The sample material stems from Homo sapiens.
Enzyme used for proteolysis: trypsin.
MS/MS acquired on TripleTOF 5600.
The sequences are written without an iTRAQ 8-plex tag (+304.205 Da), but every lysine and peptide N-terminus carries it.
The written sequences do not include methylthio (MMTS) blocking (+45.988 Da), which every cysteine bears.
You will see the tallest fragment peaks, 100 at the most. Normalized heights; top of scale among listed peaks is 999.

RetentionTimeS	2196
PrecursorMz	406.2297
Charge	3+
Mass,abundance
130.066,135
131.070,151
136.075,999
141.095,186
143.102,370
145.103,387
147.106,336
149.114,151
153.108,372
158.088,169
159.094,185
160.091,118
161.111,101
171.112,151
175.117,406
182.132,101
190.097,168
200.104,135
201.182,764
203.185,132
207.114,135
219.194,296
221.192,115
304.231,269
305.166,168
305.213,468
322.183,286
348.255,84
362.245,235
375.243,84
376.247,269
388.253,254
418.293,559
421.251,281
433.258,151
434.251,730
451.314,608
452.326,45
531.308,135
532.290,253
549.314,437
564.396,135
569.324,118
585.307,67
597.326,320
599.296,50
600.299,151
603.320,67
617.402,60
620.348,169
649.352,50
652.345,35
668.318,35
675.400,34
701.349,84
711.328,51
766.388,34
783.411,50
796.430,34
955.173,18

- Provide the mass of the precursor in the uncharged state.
  Neutral mass: 1215.667 Da; formula: (m/z − 1.00728) × 3.

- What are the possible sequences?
  EYAQVFR
Assignment confidence: 90%

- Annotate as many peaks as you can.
  136.08,immonium Y
175.12,y1
305.17,y2-NH3
305.21,intact tag
322.18,y2
421.25,y3
434.25,b1
532.29,y4-NH3
549.31,y4
569.32,a2
597.33,b2
603.32,y5-NH3
620.35,y5
766.39,y6-NH3
783.41,y6
796.43,b4